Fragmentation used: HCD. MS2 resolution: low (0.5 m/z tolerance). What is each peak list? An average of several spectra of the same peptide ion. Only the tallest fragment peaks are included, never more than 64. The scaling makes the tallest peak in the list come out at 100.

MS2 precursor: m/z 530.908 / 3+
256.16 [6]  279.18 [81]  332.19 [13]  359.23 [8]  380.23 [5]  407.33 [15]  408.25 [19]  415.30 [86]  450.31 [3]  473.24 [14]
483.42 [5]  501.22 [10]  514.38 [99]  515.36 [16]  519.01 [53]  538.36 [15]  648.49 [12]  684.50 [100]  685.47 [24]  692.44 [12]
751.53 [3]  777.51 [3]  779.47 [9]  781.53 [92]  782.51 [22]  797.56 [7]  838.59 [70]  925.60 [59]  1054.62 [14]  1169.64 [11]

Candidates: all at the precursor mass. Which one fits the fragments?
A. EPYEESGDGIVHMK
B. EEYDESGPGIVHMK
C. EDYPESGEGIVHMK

B

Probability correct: 0.99
Fragment annotation: y3 at 415.30 | y4 at 514.38 | y4 M+1 at 515.36 | y10-H2O^2+ at 519.01 | b12-H2O^2+ at 648.49 | y6 at 684.50 | y6 M+1 at 685.47 | y7 at 781.53 | y7 M+1 at 782.51 | y8 at 838.59 | y9 at 925.60 | y10 at 1054.62 | y11 at 1169.64